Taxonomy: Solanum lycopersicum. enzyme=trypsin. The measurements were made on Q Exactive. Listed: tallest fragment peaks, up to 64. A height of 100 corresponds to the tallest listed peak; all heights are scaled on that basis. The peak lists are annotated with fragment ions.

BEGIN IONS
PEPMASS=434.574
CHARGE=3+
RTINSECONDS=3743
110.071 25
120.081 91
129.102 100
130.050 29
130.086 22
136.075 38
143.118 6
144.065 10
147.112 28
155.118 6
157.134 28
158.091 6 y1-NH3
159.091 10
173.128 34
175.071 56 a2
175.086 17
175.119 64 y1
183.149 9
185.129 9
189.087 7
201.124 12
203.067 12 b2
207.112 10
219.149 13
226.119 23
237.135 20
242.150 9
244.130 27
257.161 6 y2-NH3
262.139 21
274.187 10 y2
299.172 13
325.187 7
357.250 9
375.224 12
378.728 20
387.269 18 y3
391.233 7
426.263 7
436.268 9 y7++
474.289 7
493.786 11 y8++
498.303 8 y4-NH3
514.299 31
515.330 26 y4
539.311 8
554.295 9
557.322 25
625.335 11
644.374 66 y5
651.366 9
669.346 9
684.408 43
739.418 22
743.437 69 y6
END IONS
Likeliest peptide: DSLDKVEQLVR [99%]
Mods: none
Formula: C55H96N16O20
Theoretical neutral mass: 1300.6987 Da
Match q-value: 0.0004
Protein: Insulin degrading enzyme (ide, Q93YG9)
Organism: Solanum lycopersicum
Neutral mass: 1300.700 Da
Stretches of unproven order: D1-S2